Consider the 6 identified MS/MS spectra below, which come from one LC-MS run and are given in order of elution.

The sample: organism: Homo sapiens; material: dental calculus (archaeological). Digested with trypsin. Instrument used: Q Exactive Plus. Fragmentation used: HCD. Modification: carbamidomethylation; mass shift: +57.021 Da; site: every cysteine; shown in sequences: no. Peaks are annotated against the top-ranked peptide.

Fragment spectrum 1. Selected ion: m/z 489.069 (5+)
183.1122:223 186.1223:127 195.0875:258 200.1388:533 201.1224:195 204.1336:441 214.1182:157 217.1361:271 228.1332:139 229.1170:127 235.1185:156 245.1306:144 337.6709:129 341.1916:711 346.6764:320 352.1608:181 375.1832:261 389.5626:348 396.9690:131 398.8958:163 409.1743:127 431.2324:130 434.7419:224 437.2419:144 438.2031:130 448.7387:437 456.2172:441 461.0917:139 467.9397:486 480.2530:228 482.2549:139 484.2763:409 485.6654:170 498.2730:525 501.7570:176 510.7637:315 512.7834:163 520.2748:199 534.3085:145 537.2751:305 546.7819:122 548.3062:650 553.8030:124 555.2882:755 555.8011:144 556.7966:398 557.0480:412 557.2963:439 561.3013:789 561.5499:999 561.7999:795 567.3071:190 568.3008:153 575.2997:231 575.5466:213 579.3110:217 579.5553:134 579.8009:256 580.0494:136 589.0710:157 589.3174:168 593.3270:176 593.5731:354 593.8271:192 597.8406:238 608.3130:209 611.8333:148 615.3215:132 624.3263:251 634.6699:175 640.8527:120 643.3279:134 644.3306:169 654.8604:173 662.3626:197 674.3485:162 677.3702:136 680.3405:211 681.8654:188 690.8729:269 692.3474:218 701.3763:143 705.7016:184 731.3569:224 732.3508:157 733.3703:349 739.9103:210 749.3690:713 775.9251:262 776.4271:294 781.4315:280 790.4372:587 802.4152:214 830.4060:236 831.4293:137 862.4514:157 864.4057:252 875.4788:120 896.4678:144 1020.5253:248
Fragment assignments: 183.11 is b2-NH3, 186.12 is y2-H2O, 200.14 is b2, 204.13 is y2, 337.67 is y6-H2O²⁺, 341.19 is y3, 346.68 is y6²⁺, 352.16 is int(HVD), 375.18 is y7²⁺, 398.90 is b10³⁺, 438.20 is y4-H2O, 456.22 is y4, 482.25 is y9²⁺, 485.67 is precursor-NH3⁵⁺, 501.76 is y10-H2O²⁺, 510.76 is y10²⁺, 537.28 is y5-H2O, 548.31 is b9²⁺, 555.29 is y5, 567.31 is y11²⁺, 597.84 is b10²⁺, 615.32 is b5-NH3, 624.33 is y12²⁺, 654.86 is b11²⁺, 692.35 is y6, 731.36 is y7-H2O, 739.91 is b13²⁺, 749.37 is y7, 781.43 is b14-H2O²⁺, 790.44 is b14²⁺, 862.45 is y8, 1020.53 is y10
Interpretation: AKFERTKPHVNIGTIGHVDHGK
Conf.: high, 99%
Alternatives: none close

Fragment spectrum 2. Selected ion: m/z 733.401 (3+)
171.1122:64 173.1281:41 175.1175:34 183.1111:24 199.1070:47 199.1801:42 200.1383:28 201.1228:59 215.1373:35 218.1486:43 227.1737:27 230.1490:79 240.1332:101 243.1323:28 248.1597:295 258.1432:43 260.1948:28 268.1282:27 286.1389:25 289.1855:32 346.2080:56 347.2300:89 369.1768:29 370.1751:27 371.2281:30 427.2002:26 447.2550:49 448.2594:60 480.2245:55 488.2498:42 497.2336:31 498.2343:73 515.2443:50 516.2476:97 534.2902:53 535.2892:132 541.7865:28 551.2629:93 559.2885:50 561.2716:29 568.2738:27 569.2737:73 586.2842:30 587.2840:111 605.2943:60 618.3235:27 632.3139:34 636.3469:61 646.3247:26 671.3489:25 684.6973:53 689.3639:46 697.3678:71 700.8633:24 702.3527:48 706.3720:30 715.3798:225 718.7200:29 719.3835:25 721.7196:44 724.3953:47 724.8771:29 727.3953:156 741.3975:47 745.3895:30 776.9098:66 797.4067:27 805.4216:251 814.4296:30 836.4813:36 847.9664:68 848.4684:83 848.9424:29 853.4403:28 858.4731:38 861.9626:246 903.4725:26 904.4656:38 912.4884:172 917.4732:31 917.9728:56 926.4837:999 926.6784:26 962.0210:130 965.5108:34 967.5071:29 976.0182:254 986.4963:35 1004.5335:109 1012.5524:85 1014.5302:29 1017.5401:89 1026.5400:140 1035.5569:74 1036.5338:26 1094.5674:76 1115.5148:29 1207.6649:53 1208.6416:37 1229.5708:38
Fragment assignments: 171.11 is int(GL), 173.13 is int(SL-CO), 183.11 is int(SL-H2O), 201.12 is int(SL), 215.14 is int(LE-CO), 230.15 is y2-H2O, 243.13 is int(LE), 248.16 is y2, 347.23 is y3, 541.79 is b11²⁺, 727.40 is precursor-H2O³⁺, 741.40 is b15²⁺, 776.91 is b16²⁺, 805.42 is b17²⁺, 861.96 is b18²⁺, 917.47 is b19-H2O²⁺, 917.97 is b19-NH3²⁺, 967.51 is b20-NH3²⁺, 976.02 is b20²⁺, 1017.54 is b21-H2O²⁺, 1026.54 is b21²⁺
Interpretation: GPGSGRETAIRSLQAAGLEVTK
Conf.: fairly high, 90%
Alternatives: none close

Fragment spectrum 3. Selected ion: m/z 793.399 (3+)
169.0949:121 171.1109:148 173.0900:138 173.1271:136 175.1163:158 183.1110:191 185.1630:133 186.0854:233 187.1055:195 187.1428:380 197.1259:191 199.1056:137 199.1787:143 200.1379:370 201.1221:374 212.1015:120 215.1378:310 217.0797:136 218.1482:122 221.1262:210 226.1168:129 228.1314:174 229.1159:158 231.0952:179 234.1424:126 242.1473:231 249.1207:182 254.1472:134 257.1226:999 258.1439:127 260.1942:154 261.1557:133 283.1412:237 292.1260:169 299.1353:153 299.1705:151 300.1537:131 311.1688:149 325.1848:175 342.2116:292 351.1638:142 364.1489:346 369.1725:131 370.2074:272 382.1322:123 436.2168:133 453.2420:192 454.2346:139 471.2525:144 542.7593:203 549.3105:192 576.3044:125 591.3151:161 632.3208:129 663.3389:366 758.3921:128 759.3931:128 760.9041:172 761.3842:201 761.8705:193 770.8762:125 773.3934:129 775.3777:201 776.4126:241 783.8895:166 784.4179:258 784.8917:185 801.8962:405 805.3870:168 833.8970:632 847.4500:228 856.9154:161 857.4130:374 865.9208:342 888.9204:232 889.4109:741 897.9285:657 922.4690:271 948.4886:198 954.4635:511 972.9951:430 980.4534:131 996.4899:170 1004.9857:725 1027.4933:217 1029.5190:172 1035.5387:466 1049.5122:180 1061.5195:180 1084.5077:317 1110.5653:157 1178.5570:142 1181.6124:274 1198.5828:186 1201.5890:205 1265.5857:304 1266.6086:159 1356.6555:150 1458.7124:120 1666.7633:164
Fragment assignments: 257.12 is b3, 258.14 is int(SGL), 299.17 is int(ANI), 342.21 is a4, 370.21 is b4, 453.24 is b5-H2O, 454.23 is b5-NH3, 471.25 is b5, 549.31 is y4, 761.87 is y13²⁺, 801.90 is y15-CH4SO²⁺, 805.39 is y14²⁺, 833.90 is y15²⁺, 865.92 is y16-CH4SO²⁺, 888.92 is y16-H2O²⁺, 889.41 is y16-NH3²⁺, 897.93 is y16²⁺, 922.47 is y17-CH4SO²⁺, 954.46 is y17²⁺, 973.00 is y18-CH4SO²⁺, 996.49 is y18-NH3²⁺, 1004.99 is y18²⁺, 1049.51 is y8, 1061.52 is y19²⁺, 1178.56 is y9, 1201.59 is y10-CH4SO, 1265.59 is y10, 1458.71 is b15, 1666.76 is y15
Interpretation: AANITIQGSSGLSEEEIERM[Oxidation]VK
Conf.: high, 99%
Alternatives: none close

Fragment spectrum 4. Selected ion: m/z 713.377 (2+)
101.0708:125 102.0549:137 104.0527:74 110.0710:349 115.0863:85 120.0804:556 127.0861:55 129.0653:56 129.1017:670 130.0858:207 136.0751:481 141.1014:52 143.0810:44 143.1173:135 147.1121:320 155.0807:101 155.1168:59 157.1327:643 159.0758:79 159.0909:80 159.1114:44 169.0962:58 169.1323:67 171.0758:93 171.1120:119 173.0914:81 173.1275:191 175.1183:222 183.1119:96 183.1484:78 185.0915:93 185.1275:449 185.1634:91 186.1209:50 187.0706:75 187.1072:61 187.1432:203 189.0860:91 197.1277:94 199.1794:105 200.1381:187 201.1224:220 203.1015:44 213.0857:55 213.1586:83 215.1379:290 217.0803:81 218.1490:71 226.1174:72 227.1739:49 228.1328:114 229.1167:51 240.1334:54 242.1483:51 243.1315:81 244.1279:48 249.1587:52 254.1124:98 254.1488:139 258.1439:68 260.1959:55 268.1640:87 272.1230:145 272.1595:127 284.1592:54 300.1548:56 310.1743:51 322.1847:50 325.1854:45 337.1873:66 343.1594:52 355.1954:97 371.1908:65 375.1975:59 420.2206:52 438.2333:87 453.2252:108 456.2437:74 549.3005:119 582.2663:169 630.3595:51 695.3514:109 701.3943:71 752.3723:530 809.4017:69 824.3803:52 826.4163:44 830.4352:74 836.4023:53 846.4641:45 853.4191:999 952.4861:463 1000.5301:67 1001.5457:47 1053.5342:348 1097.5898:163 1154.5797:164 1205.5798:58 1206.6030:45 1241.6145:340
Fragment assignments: 102.05 is imm E, 104.05 is imm M, 120.08 is imm F, 143.12 is int(GI-CO), 157.13 is a2, 159.08 is int(TG), 171.08 is int(ST-H2O), 171.11 is int(GI), 173.13 is int(LS-CO), 175.12 is y1, 183.11 is int(LS-H2O), 185.09 is int(TT-H2O), 185.13 is b2, 189.09 is int(ST), 201.12 is int(LS), 203.10 is int(TT), 215.14 is int(IE-CO), 240.13 is int(VTG-H2O), 243.13 is int(IE), 254.15 is b3-H2O, 258.14 is int(VTG), 272.16 is b3, 300.15 is int(GIE), 322.18 is y2, 355.20 is b4-H2O, 453.23 is y3, 456.24 is b5-H2O, 582.27 is y4, 695.35 is y5, 752.37 is y6, 853.42 is y7, 952.49 is y8, 1053.53 is y9, 1154.58 is y10, 1241.61 is y11
Interpretation: ALSTTVTGIEMFR
Conf.: high, 99%
Alternatives: none close

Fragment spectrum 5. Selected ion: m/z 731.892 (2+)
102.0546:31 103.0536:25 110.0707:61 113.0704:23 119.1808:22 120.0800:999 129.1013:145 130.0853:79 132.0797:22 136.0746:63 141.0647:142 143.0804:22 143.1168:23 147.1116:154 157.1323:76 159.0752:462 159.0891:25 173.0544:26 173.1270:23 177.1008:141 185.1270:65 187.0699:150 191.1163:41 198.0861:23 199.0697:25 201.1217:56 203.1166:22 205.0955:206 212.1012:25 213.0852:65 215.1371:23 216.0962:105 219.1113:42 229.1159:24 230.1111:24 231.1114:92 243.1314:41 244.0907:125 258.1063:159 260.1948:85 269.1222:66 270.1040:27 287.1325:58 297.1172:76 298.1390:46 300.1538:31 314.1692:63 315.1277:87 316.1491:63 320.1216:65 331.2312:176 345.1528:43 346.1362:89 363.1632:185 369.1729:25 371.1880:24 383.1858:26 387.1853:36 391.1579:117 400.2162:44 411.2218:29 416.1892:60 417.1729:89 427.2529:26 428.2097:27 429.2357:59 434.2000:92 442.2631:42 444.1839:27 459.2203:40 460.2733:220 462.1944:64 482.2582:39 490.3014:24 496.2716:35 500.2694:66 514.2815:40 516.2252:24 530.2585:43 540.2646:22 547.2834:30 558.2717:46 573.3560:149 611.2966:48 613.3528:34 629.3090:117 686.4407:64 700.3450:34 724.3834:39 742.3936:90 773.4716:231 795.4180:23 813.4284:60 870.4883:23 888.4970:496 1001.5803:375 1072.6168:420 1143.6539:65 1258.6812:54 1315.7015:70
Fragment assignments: 102.05 is imm E, 120.08 is imm F, 129.10 is y1-H2O, 130.09 is y1-NH3, 143.08 is int(AA), 147.11 is y1, 157.13 is int(AL-CO), 159.08 is int(DA-CO), 173.05 is int(GD), 173.13 is int(SL-CO), 177.10 is a2, 185.13 is int(AL), 187.07 is int(DA), 201.12 is int(SL), 205.10 is b2, 215.14 is int(IE-CO), 229.12 is int(LD), 243.13 is int(IE), 244.09 is int(GDA), 258.11 is int(DAA), 260.19 is y2, 298.14 is int(LDS-H2O), 300.15 is int(ALD), 314.17 is int(IEA), 315.13 is int(GDAA), 316.15 is int(LDS), 320.12 is b3, 331.23 is y3, 363.16 is a4, 371.19 is int(DAAL), 387.19 is int(ALDS), 391.16 is b4, 427.25 is int(LIEA), 434.20 is a5, 442.26 is y4-H2O, 444.18 is b5-H2O, 460.27 is y4, 462.19 is b5, 573.36 is y5, 686.44 is y6, 773.47 is y7, 870.49 is y8-H2O, 888.50 is y8, 1001.58 is y9, 1072.62 is y10, 1143.65 is y11, 1258.68 is y12, 1315.70 is y13
Interpretation: FGDAALDSLIEALK
Conf.: high, 99%
Alternatives: none close

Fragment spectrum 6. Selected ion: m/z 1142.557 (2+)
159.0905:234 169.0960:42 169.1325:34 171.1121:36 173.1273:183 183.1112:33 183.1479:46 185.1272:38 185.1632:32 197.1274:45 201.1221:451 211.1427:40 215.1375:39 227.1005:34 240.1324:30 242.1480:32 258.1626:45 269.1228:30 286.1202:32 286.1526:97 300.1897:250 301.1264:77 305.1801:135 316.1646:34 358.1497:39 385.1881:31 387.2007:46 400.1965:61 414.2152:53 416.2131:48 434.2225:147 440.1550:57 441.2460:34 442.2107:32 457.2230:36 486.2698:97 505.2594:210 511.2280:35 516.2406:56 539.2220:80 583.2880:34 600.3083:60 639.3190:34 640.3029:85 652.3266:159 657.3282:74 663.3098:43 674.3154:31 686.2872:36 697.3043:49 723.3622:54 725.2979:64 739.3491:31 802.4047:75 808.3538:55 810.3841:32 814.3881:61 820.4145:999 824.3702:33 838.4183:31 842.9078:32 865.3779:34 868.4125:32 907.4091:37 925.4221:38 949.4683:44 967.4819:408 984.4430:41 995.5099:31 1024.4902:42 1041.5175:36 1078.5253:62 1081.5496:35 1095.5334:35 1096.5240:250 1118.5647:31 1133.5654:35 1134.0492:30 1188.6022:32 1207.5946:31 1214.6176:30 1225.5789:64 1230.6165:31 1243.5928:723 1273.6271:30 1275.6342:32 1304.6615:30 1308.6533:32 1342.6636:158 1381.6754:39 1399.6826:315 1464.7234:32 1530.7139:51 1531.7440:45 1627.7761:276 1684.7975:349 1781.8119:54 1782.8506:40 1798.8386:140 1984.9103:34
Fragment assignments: 159.09 is imm W, 169.10 is int(PA), 173.13 is a2, 183.11 is b2-H2O, 201.12 is b2, 269.12 is int(NGP), 286.12 is int(GPM), 286.15 is int(VW), 300.19 is b3, 301.13 is int(WN), 305.18 is y3, 316.16 is int(FPA), 358.15 is int(WNG), 385.19 is int(PMGV), 387.20 is int(PAFA), 400.20 is int(VWN), 416.21 is y4-H2O, 434.22 is y4, 486.27 is b4, 505.26 is y5, 516.24 is int(PAFAE), 583.29 is b5-NH3, 600.31 is b5, 639.32 is b6-H2O, 640.30 is b6-NH3, 652.33 is y6, 657.33 is b6, 723.36 is y7, 802.40 is y8-H2O, 814.39 is y15²⁺, 820.41 is y8, 842.91 is y16²⁺, 925.42 is b9-NH3, 949.47 is y9-H2O, 967.48 is y9, 984.44 is y18-NH3²⁺, 1024.49 is b10-NH3, 1041.52 is b10, 1078.53 is y10-H2O, 1096.52 is y10, 1134.05 is precursor-NH3²⁺, 1225.58 is y11-H2O, 1243.59 is y11, 1342.66 is y12, 1381.68 is y13-H2O, 1399.68 is y13, 1530.71 is y14, 1627.78 is y15, 1684.80 is y16, 1781.81 is y17-NH3, 1798.84 is y17, 1984.91 is y18
Interpretation: TVVWNGPMGVFEFPAFAEGTK
Conf.: high, 99%
Alternatives: none close